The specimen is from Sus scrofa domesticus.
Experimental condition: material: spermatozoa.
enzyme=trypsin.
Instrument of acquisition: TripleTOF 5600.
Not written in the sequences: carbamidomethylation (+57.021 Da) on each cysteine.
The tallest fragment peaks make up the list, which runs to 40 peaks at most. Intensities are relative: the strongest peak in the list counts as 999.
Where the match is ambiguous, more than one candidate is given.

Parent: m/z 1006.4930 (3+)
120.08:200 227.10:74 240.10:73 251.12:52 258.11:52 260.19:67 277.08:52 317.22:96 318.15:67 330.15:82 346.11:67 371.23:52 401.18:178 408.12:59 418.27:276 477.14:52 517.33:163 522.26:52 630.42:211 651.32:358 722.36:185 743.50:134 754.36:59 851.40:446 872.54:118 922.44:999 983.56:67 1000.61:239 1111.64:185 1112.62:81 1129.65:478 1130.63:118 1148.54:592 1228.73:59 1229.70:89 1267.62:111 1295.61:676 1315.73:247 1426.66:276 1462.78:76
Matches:
- [Gln->pyro-Glu]-QFAAIHAEAPEFMEM[Oxidation]SVEQEILVTGIK (95%)
- [Gln->pyro-Glu]-QFAAIHAEAPEFM[Oxidation]EMSVEQEILVTGIK (5%)
These differ only in where the modification sits.
PTMs: cyclisation to pyroglutamate on the N-terminus and oxidation on M15; Calculated mass: 3016.4562 Da; Error: +0.3 ppm; Explained intensity: 90%; Bond coverage: 21 of 26; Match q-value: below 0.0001; Measured neutral mass: 3016.457 Da; Residues whose order the peaks leave open: Q1-A3, I5-H6, P10-E11, I26-K27
Assigned peaks for the leading candidate: Imm-F at 120.08; int. PE at 227.10; int. EQ-H2O at 240.10; int. EQ at 258.11; y2 at 260.19; y3 at 317.22; b3 at 330.15; int. LVTG at 371.23; b4 at 401.18; int. MEM[Oxidation] at 408.12; y4 at 418.27; y5 at 517.33; y6 at 630.42; b6 at 651.32; b7 at 722.36; y7 at 743.50; b8 at 851.40; y8 at 872.54; b9 at 922.44; y9-NH3 at 983.56; y9 at 1000.61; y10-H2O at 1111.64; y10-NH3 at 1112.62; y10 at 1129.65; b11 at 1148.54; y11 at 1228.73; b12 at 1295.61; y12 at 1315.73; b13 at 1426.66; y13 at 1462.78